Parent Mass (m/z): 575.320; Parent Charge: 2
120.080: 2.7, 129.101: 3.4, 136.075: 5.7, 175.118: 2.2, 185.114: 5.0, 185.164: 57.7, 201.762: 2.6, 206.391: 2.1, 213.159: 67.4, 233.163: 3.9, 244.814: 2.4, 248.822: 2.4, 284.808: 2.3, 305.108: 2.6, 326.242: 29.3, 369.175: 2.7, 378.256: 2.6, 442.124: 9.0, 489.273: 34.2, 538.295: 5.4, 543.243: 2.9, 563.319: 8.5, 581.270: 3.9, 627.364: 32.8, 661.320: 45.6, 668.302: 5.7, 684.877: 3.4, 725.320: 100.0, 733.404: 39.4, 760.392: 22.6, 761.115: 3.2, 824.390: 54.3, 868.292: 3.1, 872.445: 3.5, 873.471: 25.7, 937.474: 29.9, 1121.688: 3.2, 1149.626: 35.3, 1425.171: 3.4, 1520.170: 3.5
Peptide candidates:
#1 LVLVGSTGTM(ox)R (very strong)
Elemental formula: C48H88N14O16S; Calculated mass: 1148.6223 Da; Order taken from the database: L1-V2, T7-M10
Matched peaks:
y1 175.12
y5 581.27
y6 668.30
y7 725.32
y8 824.39
y9 937.47
b2 213.16
b3 326.24
y7-CH4SO 661.32
y8-CH4SO 760.39
y9-CH4SO 873.47
a2 185.16
prec 1149.63

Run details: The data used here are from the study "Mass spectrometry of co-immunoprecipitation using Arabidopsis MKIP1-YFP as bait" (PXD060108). Sample origin: Arabidopsis thaliana. Soluble leaf proteins immunoprecipitated with anti-YFP µMACS beads; TCA precipitation, microwave trypsin digestion, optional Phoenix cleanup; nanoAcquity C18 90-min gradient, Q Exactive DDA top12 HCD; MaxQuant. Experimental condition: strain: Col-0; extract: anti-YFP co-immunoprecipitate. Cleavage enzyme: trypsin. Analysis was carried out on Q Exactive. Peaks come from MaxQuant's processed lists, in which most multiply charged fragments are given as 1+.